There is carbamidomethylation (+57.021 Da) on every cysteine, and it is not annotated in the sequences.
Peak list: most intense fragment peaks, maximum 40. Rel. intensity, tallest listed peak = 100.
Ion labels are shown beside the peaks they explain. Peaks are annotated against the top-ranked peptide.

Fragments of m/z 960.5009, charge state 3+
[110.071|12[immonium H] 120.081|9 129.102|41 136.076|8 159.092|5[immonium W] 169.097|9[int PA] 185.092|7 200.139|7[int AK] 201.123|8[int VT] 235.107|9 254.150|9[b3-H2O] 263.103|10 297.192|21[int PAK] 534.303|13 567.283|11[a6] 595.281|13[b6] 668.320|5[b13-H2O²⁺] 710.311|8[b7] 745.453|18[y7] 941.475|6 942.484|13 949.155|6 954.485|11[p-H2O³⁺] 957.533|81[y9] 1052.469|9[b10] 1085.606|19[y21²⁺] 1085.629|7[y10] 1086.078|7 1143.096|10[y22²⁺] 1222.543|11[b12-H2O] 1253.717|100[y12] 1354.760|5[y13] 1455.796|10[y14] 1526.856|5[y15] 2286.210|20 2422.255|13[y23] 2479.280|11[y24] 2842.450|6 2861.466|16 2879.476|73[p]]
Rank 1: GTLEGHN[Deamidated]GWVTSLATTPAKPDLLLSGSR, 90%
PTMs: deamidation on N7; Chemical formula: C126H203N35O42; Calculated monoisotopic mass: 2878.4825 Da; Error: -0.6 ppm; Intensity explained: 74%; Cleavages seen: 12 of 27; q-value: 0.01; Measured neutral mass: 2878.481 Da

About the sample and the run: The protease used was trypsin. Instrument of acquisition: Q Exactive. Multiply charged fragments may be listed at their singly charged m/z, since the data were charge-deconvoluted.